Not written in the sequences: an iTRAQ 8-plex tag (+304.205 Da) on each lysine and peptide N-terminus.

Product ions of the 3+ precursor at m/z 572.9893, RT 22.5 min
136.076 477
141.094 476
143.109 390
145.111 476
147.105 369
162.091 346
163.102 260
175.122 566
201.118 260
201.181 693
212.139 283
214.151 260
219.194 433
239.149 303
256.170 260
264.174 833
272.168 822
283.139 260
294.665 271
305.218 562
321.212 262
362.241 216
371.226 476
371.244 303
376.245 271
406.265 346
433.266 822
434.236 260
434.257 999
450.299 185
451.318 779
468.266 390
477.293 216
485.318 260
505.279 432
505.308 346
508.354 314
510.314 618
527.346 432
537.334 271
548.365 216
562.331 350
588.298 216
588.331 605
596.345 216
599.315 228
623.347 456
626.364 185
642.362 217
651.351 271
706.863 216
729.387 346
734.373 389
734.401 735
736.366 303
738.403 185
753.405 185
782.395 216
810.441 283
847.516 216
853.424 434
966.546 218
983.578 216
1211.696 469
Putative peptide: EATQIVEDVRPR
How sure: firm
Other candidates: nothing close
PTMs: only the fixed ones; Precursor mass error: -0.7 ppm; Bond coverage: 8 of 11; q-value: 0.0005; From protein: Metallo-beta-lactamase domain-containing protein (TEU_01020, A0A097QRD0); Organism: Thermococcus eurythermalis; Neutral mass: 1715.946 Da; Order not fixed by the main ion series: T3-Q4, V6-E7, V9-R10
Peak annotations: 175.122: y1; 272.168: y2; 527.346: y4; 264.174: y4 2+; 642.362: y5; 983.578: y8; 434.257: b1; 505.279: b2; 734.401: b4; 847.516: b5; 510.314: y4-NH3; 753.405: y6-H2O; 853.424: y7-NH3; 966.546: y8-NH3; 588.331: b3-H2O; 406.265: a1; 477.293: a2; 305.218: intact tag

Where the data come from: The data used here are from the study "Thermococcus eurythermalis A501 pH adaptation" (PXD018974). The sample was prepared from Thermococcus eurythermalis. Experimental condition: strain: A501; material: cells; medium: Thermococcales rich medium; time: mid-exponential phase; mixed conditions: pH 4, pH 7 (control), pH 9; genome: CP008887-CP008888. The digest was prepared with trypsin. MS used: TripleTOF 5600.